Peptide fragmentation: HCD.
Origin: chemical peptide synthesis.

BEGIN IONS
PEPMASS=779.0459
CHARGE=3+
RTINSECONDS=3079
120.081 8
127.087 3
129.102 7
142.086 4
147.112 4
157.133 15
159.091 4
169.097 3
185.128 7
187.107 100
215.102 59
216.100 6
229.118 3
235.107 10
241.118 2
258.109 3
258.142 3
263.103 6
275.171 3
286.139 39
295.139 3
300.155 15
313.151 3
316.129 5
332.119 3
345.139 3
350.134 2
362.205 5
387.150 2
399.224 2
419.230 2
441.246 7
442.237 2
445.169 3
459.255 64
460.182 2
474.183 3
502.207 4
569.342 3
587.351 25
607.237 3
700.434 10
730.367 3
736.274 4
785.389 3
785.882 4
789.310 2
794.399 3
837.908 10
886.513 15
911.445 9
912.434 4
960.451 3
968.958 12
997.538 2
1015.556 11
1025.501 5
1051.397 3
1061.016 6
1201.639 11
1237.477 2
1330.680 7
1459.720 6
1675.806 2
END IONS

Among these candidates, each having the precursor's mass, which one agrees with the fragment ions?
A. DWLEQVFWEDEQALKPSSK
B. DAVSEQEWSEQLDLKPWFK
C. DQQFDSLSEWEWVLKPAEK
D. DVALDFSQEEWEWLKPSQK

(D)

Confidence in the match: 99%
Identified fragments:
- 120.081: imm(F)
- 129.102: y1-H2O+
- 147.112: y1+
- 157.133: int AL-CO
- 159.091: imm(W)
- 185.128: int AL
- 187.107: a2+
- 215.102: b2+
- 216.100: int SQ
- 229.118: int LD
- 235.107: int FS
- 258.109: int QE
- 258.142: a3+
- 263.103: int DF
- 275.171: y2+
- 286.139: b3+
- 295.139: int PSQ-H2O
- 300.155: int ALD
- 313.151: int PSQ
- 316.129: int EW
- 345.139: int SQE
- 350.134: int DFS
- 362.205: y3+
- 387.150: int QEE
- 399.224: b4+
- 441.246: y4-H2O+
- 445.169: int EEW
- 459.255: y4+
- 474.183: int SQEE
- 502.207: int WEW
- 569.342: y5-H2O+
- 587.351: y5+
- 700.434: y6+
- 730.367: y11++
- 785.389: y12-H2O++
- 785.882: y12-NH3++
- 794.399: y12++
- 837.908: y13++
- 886.513: y7+
- 911.445: y14++
- 960.451: y15-NH3++
- 968.958: y15++
- 997.538: y8-H2O+
- 1015.556: y8+
- 1025.501: y16++
- 1061.016: y17++
- 1201.639: y9+
- 1330.680: y10+
- 1459.720: y11+